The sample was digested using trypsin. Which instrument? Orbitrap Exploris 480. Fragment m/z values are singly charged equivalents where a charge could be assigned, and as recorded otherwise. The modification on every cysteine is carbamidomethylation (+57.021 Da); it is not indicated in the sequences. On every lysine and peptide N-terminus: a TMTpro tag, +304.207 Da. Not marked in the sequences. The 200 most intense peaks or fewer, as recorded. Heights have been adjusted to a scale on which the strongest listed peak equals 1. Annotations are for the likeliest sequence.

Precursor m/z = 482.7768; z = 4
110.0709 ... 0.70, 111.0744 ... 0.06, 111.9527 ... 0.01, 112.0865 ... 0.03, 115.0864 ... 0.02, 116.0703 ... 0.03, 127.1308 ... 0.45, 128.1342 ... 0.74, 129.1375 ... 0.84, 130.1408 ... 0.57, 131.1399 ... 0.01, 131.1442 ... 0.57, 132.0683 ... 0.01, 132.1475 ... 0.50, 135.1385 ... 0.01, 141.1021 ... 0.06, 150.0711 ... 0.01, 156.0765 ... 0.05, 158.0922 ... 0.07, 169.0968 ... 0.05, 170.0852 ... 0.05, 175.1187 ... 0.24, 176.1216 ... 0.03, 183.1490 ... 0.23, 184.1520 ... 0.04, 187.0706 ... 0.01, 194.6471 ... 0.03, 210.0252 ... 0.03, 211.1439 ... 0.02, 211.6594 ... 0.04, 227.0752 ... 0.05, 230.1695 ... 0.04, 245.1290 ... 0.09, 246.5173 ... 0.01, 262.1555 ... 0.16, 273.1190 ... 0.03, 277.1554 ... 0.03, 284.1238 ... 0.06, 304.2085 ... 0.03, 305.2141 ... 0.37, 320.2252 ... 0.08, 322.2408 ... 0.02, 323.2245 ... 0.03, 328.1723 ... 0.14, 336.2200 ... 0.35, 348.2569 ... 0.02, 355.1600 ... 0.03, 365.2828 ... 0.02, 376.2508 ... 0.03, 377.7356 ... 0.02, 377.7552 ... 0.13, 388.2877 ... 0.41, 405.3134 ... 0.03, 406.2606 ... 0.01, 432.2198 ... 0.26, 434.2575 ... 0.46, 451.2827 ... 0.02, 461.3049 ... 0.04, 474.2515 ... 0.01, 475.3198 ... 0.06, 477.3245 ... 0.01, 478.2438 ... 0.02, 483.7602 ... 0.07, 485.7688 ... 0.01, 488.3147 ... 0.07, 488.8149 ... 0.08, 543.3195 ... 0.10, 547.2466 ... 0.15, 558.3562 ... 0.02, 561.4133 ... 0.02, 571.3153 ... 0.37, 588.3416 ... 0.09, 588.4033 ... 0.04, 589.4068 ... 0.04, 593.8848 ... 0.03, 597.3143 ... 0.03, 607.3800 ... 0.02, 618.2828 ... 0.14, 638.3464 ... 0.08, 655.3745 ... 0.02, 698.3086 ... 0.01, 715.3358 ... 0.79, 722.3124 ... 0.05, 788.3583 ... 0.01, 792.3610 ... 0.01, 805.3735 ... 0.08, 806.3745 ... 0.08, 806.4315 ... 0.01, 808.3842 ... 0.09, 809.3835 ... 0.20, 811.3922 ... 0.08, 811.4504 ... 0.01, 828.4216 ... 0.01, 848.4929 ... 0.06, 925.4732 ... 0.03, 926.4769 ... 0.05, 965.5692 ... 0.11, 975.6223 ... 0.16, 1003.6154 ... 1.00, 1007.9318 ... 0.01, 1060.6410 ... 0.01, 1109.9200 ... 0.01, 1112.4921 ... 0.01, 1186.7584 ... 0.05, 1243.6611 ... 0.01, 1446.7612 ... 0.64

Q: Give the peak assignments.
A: 175.12 = y1 +R; 432.22 = y4 +AAD; 547.25 = y5 +D; 618.28 = y6 +A; 715.34 = y7 +P; 828.42 = y8 +L; 925.47 = y9 +P; 434.26 = b1 +E; 571.32 = b2 +H; 1003.62 = b3 +K; 607.38 = b5^2 +PL; 158.09 = y1-NH3; 273.12 = y2-NH3; 698.31 = y7-NH3; 811.39 = y8-NH3; 277.16 = b2-H2O^2; 406.26 = a1; 543.32 = a2; 975.62 = a3; 141.10 = internal-PA-CO; 169.10 = internal-PA; 183.15 = internal-PL-CO; 187.07 = internal-AD; 211.14 = internal-PL; 284.12 = internal-PAD; 355.16 = internal-PADA; 110.07 = immonium H; 112.09 = immonium R-NH3; 305.21 = tag ion; 127.13 = reporter ion; 128.13 = reporter ion; 129.14 = reporter ion; 130.14 = reporter ion; 131.14 = reporter ion; 131.14 = reporter ion; 132.15 = reporter ion; 111.07 = immonium H iso1; 176.12 = y1 iso1; 184.15 = internal-PL-CO iso1

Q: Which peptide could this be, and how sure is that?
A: EHKPLPADAADR
Confidence: high
Lower-ranked matches: nothing close

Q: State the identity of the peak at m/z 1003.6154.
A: The peak at m/z 1003.6154 is assigned to b3, which represents the first 3 residues (EHK), charge 1+.

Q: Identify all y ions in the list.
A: y1, y4, y5, y6, y7, y8 and y9.

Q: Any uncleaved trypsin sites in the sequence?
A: No missed cleavages.